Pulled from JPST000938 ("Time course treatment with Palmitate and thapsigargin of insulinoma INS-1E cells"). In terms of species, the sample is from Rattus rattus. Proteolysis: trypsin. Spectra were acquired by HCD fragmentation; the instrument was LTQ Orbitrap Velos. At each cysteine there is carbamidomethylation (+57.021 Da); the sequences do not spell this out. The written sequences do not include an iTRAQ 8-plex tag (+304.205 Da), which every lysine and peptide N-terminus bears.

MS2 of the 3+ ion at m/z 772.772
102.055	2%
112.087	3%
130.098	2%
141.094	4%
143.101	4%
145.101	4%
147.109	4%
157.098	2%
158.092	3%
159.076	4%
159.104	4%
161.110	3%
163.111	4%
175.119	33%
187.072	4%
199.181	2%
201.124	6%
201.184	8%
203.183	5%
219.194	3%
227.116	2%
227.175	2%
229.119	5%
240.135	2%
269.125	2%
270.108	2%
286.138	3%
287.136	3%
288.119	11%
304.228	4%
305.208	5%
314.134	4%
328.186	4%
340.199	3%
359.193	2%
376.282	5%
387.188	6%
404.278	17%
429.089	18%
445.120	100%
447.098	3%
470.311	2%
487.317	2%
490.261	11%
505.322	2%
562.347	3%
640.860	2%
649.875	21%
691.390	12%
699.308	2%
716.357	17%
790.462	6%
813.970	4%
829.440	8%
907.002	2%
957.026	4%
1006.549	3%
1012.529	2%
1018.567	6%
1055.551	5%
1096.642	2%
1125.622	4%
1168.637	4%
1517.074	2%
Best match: VTGEVLDILSRLPESVER
Confidence in the match: almost certain
Close rivals: none close
Modifications: only the fixed ones; Chemical formula: C94[13C]7H174N27[15N]O33; Calculated mass: 2315.3003 Da; Intensity explained: 48%
Interpreted peaks:
175.119 y_1
649.875 y_11²⁺
404.278 b_1
716.357 y_6
691.390 b_4
490.261 y_4
288.119 int(TGE)
829.440 y_7
387.188 int(TGEV)
1018.567 b_7
790.462 b_5
305.208 cleaved tag
376.282 a_1
1055.551 y_9-NH3
314.134 int(PES)
1168.637 y_10-NH3
328.186 int(VLD)
957.026 y_17²⁺
158.092 y_1-NH3
287.136 y_2-NH3
562.347 b_3
112.087 Imm-R-NH3
286.138 int(GEV)
102.055 Imm-E
470.311 int(ILSR)
270.108 int(TGE-H2O)
640.860 y_11-H2O²⁺
487.317 b_2-H2O
505.322 b_2